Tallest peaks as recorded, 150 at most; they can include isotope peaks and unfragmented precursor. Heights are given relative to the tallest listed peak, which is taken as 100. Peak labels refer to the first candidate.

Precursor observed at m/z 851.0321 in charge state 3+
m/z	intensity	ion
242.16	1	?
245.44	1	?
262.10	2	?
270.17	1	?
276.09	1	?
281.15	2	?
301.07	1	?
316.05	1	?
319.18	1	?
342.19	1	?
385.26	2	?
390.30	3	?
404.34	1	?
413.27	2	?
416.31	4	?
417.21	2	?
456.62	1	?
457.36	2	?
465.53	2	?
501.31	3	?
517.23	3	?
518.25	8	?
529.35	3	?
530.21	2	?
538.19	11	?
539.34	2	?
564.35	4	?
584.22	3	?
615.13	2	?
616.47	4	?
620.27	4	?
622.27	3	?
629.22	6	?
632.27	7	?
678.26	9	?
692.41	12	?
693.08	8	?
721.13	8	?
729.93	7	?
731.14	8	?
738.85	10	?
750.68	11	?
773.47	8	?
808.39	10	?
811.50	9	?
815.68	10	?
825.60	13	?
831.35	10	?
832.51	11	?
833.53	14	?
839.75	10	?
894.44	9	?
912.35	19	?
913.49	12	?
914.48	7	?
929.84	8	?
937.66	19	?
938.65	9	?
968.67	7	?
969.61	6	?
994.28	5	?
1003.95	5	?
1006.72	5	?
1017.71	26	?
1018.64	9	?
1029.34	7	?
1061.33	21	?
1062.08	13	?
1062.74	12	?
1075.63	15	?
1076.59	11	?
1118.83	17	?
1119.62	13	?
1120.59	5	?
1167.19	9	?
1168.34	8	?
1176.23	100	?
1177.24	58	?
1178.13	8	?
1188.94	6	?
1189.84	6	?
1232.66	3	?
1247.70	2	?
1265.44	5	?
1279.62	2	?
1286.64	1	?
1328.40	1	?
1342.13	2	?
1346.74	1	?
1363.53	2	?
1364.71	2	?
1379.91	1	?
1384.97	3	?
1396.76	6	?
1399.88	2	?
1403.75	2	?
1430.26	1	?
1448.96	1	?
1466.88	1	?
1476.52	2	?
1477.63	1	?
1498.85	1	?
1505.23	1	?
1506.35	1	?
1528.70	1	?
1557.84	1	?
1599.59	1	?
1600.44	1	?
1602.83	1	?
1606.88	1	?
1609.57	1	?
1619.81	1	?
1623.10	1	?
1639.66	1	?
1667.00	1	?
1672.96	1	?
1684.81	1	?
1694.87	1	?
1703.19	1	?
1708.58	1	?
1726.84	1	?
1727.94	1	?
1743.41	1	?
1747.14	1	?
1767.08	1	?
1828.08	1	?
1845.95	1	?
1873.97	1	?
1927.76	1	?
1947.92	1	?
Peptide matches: none found
Measured neutral mass: 2550.074 Da

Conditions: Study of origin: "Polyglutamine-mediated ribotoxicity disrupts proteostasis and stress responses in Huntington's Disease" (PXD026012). The study covers Homo sapiens and Mus musculus. Recorded for this sample: method: CID, ion trap MS/MS peak list (MaxQuant). Peptides were generated by digestion with trypsin. Low-resolution MS/MS; allow 0.5 m/z on fragment masses.